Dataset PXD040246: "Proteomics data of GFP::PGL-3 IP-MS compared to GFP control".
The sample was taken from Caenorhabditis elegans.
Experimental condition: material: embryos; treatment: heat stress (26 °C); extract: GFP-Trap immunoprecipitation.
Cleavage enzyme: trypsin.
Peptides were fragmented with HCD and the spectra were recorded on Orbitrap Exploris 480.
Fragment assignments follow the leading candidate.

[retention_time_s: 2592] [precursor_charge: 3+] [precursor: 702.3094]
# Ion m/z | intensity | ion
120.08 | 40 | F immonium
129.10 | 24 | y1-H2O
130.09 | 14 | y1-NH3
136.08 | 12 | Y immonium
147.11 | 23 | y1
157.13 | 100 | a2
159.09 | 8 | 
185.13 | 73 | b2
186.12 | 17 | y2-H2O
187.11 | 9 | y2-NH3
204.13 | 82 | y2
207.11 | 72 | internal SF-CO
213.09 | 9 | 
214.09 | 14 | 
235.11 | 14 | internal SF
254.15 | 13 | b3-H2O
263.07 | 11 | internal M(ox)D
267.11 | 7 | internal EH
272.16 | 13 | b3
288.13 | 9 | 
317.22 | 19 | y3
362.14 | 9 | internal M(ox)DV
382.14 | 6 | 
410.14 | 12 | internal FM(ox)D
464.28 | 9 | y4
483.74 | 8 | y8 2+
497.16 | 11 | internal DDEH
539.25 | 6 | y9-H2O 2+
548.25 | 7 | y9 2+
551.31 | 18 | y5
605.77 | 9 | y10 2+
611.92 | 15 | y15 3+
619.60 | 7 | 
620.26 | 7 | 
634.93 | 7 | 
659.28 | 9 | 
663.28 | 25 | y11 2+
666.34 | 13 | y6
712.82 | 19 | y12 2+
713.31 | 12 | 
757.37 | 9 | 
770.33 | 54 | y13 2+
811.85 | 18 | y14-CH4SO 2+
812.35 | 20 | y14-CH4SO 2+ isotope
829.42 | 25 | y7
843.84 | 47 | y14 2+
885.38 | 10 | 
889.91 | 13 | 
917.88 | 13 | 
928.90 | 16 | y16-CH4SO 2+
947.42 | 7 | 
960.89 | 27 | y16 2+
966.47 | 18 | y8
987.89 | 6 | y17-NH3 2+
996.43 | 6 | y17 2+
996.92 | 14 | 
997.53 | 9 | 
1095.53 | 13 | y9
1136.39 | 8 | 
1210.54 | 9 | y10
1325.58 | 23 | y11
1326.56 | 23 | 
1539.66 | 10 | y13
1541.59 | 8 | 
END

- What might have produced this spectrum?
  LASFM(ox)DVDDEHYDSFIGK
Assignment confidence: 0.99